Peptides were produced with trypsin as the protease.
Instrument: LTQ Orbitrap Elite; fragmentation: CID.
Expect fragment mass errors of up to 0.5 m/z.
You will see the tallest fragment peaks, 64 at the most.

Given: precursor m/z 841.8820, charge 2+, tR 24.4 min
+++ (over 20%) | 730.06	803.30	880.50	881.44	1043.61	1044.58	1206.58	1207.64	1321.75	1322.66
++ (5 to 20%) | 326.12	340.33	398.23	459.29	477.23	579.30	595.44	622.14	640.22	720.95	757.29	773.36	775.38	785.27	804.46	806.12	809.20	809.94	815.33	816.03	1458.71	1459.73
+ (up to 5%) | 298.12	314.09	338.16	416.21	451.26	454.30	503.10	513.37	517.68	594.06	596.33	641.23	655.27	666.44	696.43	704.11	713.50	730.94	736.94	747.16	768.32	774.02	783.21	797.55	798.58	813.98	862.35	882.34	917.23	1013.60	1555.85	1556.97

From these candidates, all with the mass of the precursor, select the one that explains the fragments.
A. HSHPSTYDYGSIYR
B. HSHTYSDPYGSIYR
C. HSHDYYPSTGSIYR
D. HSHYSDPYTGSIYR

Option C, HSHDYYPSTGSIYR. Matching b and y ions: 9 for A, 8 for B, 15 for C and 9 for D.

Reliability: 99%
Peak labels: 338.16 = y2, 451.26 = y3, 459.29 = b4-H2O, 477.23 = b4, 595.44 = y5, 596.33 = y5 iso1, 622.14 = b5-H2O, 640.22 = b5, 641.23 = b5 iso1, 696.43 = y6, 730.06 = y12²⁺, 773.36 = y13²⁺, 775.38 = a6, 785.27 = b6-H2O, 803.30 = b6, 804.46 = b6 iso1, 862.35 = y8-H2O, 880.50 = y8, 881.44 = y8 iso1, 1043.61 = y9, 1044.58 = y9 iso1, 1206.58 = y10, 1207.64 = y10 iso1, 1321.75 = y11, 1322.66 = y11 iso1, 1458.71 = y12, 1459.73 = y12 iso1